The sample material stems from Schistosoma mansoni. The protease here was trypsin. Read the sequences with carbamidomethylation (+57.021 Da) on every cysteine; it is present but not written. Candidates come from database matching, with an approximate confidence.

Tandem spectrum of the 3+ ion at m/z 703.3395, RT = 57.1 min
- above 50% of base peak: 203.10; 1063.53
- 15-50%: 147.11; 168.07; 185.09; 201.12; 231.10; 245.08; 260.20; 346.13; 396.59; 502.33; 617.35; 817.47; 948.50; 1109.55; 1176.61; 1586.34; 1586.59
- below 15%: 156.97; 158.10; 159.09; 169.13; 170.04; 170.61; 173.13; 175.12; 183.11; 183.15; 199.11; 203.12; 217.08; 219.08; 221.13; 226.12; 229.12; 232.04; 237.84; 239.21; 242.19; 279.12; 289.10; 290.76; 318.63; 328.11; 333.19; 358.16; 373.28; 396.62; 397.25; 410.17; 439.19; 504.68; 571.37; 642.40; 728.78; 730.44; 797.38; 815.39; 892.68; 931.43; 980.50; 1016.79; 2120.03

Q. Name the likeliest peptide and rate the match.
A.
  TEDETNNKLDMSLDEIIK [99%]

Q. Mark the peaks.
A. y1+ = 147.11 | y2+ = 260.20 | y3+ = 373.28 | y4+ = 502.33 | y5+ = 617.35 | y6+ = 730.44 | y7+ = 817.47 | y8+ = 948.50 | y9+ = 1063.53 | y10+ = 1176.61 | b2+ = 231.10 | b3+ = 346.13 | y2-H2O+ = 242.19 | b3-H2O+ = 328.11 | a2+ = 203.10 | int SL-CO = 173.13 | int SL-H2O = 183.11 | int SL = 201.12 | int ED-CO = 217.08 | int MS = 219.08 | int LD = 229.12 | int ED = 245.08 | int LDE = 358.16